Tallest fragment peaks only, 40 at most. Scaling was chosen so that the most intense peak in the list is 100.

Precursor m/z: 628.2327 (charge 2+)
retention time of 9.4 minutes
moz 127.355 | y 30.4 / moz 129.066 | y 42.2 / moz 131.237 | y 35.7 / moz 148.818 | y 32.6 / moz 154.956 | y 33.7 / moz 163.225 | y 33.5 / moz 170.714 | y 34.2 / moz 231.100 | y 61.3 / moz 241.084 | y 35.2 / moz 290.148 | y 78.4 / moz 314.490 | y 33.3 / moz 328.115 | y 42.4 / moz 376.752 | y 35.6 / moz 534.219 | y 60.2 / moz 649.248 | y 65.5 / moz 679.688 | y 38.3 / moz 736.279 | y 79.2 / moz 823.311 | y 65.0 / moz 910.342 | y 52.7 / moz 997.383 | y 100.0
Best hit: EESSSSDEDDR, very strong, 99%
Chemical formula: C45H70N14O28; Calculated monoisotopic mass: 1254.4484 Da; Backbone bonds with an ion: 7 of 10; Order not shown by the fragments: E8-D9, D10-R11
Assignments: y(2) at 290.15 | y(4) at 534.22 | y(5) at 649.25 | y(6) at 736.28 | y(7) at 823.31 | y(8) at 910.34 | y(9) at 997.38 | b(2)-H2O at 241.08 | b(3)-H2O at 328.12 | a(2) at 231.10

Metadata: Digestion of the proteins employed trypsin. Spectra were recorded on Orbitrap Exploris 480 using HCD fragmentation.